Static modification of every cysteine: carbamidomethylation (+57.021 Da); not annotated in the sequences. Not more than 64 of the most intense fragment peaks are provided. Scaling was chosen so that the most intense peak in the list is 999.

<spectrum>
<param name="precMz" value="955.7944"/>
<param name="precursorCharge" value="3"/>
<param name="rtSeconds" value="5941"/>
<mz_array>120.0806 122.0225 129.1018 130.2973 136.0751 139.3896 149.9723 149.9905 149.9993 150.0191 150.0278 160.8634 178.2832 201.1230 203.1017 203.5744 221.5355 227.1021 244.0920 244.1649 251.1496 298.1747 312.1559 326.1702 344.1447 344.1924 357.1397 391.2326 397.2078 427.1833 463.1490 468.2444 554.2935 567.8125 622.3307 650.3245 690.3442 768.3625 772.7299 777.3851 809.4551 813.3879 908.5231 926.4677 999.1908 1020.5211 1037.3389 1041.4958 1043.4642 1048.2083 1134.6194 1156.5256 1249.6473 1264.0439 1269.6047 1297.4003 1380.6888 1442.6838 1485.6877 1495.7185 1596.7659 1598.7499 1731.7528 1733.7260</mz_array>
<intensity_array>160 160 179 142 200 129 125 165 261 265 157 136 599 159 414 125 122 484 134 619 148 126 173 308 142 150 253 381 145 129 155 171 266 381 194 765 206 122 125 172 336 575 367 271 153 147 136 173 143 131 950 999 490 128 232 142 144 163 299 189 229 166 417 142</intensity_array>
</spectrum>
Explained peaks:
244.1649: y2 +PK
391.2326: y3 +F
554.2935: y4 +Y
809.4551: y7 +AAL
908.5231: y8 +V
1134.6194: y10 +PE
567.8125: y10^2+
1249.6473: y11 +D
1380.6888: y12 +M
1495.7185: y13 +D
1596.7659: y14 +T
251.1496: b2 +HL
650.3245: b7
813.3879: b8 +Y
926.4677: b9 +L
1041.4958: b10 +D
1156.5256: b11 +D
1269.6047: b12 +L
1485.6877: b14 +TD
1731.7528: b16 +MD
129.1018: y1-H2O
622.3307: a7
227.1021: PE internal
244.0920: GAD internal
326.1702: PEV internal
344.1447: LDD internal
397.2078: PEVA internal
463.1490: TDMD internal
468.2444: PEVAA internal
120.0806: imm. F
136.0751: imm. Y
Plausible peptides:
  HLGADGVYLDDLTDMDPEVAALYFPK, 99%
Mods: none
Chemical formula: C130H193N29O42S
Theoretical neutral mass: 2864.3579 Da
Mass error: +1.2 ppm
Bonds covered: 16 of 25
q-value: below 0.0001
Precursor neutral mass: 2864.361 Da
Order taken from the database: H1-L2, G3-V7, P17-E18, A20-L22, P25-K26

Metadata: The sample was taken from Homo sapiens. The study asks how the lysosomal protein TMEM55B coordinates cellular responses to oxidative stress. GFP-tagged TMEM55B (wild type or the PPXY-motif mutant P66A) was immunoprecipitated from U2OS cells treated with or without sodium arsenite, and the interactors and ubiquitination sites of TMEM55B were identified by mass spectrometry. The digesting enzyme was trypsin. Fragmentation: HCD; instrument: Orbitrap Fusion Lumos.